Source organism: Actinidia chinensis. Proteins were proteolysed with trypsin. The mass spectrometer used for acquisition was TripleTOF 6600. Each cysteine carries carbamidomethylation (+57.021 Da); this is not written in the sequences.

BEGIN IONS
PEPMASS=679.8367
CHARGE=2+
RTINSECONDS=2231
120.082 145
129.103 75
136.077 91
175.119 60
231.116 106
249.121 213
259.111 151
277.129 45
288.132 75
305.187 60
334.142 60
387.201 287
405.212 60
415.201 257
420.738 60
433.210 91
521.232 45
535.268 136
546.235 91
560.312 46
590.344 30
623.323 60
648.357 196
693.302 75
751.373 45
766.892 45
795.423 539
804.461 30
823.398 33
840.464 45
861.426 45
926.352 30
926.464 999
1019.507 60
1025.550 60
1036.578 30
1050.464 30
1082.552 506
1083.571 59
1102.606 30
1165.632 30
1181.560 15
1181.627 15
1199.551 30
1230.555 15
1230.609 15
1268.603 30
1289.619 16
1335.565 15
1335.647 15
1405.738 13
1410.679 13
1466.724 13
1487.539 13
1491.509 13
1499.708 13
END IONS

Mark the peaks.
305.19 is y3, 535.27 is y5, 648.36 is y6, 795.42 is y7, 926.46 is y8, 1025.55 is y9, 1082.55 is y10, 334.14 is b3, 433.21 is b4, 129.10 is y1-H2O, 259.11 is b2-H2O, 415.20 is b4-H2O, 546.24 is b5-H2O, 693.30 is b6-H2O, 249.12 is a2, 405.21 is a4, 231.12 is internal VM, 120.08 is imm. F

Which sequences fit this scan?
1. EFGVMFIETSAK	confident

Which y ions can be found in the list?
y3, y5, y6, y7, y8, y9 and y10.